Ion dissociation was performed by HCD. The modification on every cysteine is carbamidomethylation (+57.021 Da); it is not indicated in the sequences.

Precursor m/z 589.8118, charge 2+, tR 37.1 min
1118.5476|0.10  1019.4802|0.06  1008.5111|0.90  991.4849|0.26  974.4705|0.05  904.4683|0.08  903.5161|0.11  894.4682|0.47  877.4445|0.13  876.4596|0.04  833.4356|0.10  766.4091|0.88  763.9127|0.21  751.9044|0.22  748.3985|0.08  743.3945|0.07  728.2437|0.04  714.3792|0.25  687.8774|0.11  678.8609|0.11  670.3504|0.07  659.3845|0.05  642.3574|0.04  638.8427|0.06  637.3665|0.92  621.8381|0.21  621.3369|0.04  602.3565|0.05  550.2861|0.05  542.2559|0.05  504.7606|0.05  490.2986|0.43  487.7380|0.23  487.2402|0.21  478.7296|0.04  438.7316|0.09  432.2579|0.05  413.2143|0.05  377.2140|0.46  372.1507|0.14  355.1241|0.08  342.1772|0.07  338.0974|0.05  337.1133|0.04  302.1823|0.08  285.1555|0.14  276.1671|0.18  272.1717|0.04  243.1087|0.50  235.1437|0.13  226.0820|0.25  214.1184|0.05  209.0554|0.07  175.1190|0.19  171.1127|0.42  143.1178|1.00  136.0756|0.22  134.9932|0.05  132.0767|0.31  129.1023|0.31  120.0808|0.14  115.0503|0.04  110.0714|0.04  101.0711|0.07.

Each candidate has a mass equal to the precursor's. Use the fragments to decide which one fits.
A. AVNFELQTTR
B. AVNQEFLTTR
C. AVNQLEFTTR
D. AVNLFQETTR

B fits best.

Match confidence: confident
Interpreted peaks: a2 143.1178; y5 637.3665; y8 1008.5111; y6 766.4091; int(NQ) 243.1087; y7 894.4682; y3 377.2140; y4 490.2986; b2 171.1127; y8-NH3 991.4849; y1 175.1190; y2 276.1671; int(NQE) 372.1507; b3 285.1555; imm(F) 120.0808; y7-NH3 877.4445; y7-H2O++ 438.7316; y6-H2O 748.3985; int(VNQ) 342.1772; imm(Q) 101.0711; b4 413.2143; y8++ 504.7606; b5 542.2559; int(VN) 214.1184; y7-H2O 876.4596